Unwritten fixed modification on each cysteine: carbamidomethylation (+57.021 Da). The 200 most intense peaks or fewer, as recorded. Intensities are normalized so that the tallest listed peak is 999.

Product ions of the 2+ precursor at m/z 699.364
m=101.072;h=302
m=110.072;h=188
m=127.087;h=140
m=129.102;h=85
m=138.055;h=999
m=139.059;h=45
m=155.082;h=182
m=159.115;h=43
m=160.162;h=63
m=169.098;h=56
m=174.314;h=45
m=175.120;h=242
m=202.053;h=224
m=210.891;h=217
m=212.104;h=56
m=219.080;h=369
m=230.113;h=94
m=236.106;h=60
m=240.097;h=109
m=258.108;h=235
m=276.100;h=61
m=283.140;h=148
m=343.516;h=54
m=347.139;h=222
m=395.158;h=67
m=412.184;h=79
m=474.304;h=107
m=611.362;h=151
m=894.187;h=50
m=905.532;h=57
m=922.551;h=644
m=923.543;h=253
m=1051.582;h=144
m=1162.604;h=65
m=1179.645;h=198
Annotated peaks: 922.55 y(8), 219.08 b(2), 101.07 immonium Q, 175.12 y(1), 347.14 b(3), 1179.65 y(10), 110.07 immonium H, 155.08 b(2)-CH4SO, 611.36 y(5), 283.14 b(3)-CH4SO, 1051.58 y(9), 474.30 y(4), 412.18 b(4)-CH4SO, 905.53 y(8)-NH3
Best match: AM(+15.99)QEPTLHSVIR [0.99]
Modified residues: oxidation on M2
Molecular formula: C59H100N18O19S
Calculated mass: 1396.7133 Da
Explained intensity: 50%
Protein match: 3-hydroxyacyl-CoA dehydrogenase (H16_A1526, Q0KBG3)
Protein's organism: Cupriavidus necator
Residues whose order the peaks leave open: A1-M2, P5-L7, S9-I11

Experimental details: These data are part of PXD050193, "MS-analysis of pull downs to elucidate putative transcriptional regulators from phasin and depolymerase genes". The material is from Cupriavidus necator H16. The proteins underwent trypsin digestion. Which instrument? Q Exactive HF. Processing: isotope clusters collapsed and converted to charge 1; other peaks left as measured.